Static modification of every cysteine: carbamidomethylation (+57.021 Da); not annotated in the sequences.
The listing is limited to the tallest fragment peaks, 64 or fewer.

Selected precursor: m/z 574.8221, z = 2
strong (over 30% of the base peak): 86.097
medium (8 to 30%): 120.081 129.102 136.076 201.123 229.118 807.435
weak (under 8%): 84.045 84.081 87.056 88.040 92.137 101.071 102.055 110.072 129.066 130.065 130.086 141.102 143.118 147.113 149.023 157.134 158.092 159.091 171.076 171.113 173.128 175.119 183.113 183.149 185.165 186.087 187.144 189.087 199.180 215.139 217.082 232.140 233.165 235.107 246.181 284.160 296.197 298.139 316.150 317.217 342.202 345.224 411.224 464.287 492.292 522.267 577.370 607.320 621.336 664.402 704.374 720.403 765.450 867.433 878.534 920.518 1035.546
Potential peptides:
- IDISLDFLGR, probability 0.99
Modified residues: none
Formula: C52H85N13O16
Calculated mass: 1147.6237 Da
Mass error: +5.2 ppm
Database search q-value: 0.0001
Taxon: Methanothermobacter thermautotrophicus
Measured neutral mass: 1147.630 Da
Order taken from the database: none
Interpreted peaks: L/I immonium at 86.097 | D immonium at 88.040 | F immonium at 120.081 | internal LG-CO at 143.118 | y1-NH3 at 158.092 | internal LG at 171.113 | y1 at 175.119 | a2 at 201.123 | b2 at 229.118 | y2 at 232.140 | internal DIS-H2O at 298.139 | internal DIS at 316.150 | b3 at 342.202 | y3 at 345.224 | b4-H2O at 411.224 | y4 at 492.292 | y5 at 607.320 | y6 at 720.403 | y7 at 807.435 | y8 at 920.518 | y9 at 1035.546

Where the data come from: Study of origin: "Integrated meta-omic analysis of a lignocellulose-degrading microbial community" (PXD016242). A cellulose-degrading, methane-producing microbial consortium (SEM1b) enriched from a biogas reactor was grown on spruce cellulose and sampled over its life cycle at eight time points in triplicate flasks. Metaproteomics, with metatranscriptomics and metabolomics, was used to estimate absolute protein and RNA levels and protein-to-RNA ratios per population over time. The digestion used trypsin. The fragmentation method was HCD, and the measurements were made on Q Exactive.